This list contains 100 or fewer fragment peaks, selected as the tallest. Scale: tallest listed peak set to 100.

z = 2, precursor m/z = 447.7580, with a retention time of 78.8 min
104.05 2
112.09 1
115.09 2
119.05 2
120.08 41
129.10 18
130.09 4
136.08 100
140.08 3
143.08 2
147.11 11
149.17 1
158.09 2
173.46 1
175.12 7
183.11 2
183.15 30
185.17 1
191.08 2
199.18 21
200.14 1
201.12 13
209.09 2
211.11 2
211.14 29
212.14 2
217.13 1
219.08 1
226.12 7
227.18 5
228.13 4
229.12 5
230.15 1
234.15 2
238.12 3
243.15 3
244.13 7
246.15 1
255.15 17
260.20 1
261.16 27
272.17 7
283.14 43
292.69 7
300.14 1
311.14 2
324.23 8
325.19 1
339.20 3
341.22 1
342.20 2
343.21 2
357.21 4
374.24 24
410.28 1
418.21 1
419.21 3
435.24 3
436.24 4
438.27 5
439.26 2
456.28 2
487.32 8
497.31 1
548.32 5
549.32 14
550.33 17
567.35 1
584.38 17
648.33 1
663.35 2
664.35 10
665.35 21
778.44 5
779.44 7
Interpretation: YFPILNK, firm
Monoisotopic mass: 893.5011 Da
Precursor mass error: +0.4 ppm
Organism: Fusobacterium nucleatum
Neutral mass: 893.501 Da
Stretches of unproven order: Y1-F2
Identified fragments: 120.08 = F immonium, 129.10 = y1-H2O, 130.09 = y1-NH3, 136.08 = Y immonium, 147.11 = y1, 183.15 = internal PI-CO, 199.18 = internal IL-CO, 200.14 = internal LN-CO, 211.14 = internal PI, 227.18 = internal IL, 228.13 = internal LN, 243.15 = y2-H2O, 244.13 = y2-NH3, 261.16 = y2, 283.14 = a2, 292.69 = y5++, 311.14 = b2, 324.23 = internal PIL, 341.22 = internal ILN, 357.21 = y3-NH3, 374.24 = y3, 438.27 = internal PILN, 487.32 = y4, 567.35 = y5-NH3, 584.38 = y5

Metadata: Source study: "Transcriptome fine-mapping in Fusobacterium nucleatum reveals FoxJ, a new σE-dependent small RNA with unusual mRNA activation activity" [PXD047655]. Organism of origin: Fusobacterium nucleatum subsp. nucleatum ATCC 23726. Experimental condition: strain: ATCC 23726; material: cells; genome: NZ_CP028109.1. Proteolysis was carried out with trypsin. The peptide ions were fragmented by HCD; the mass spectrometer was Orbitrap Fusion.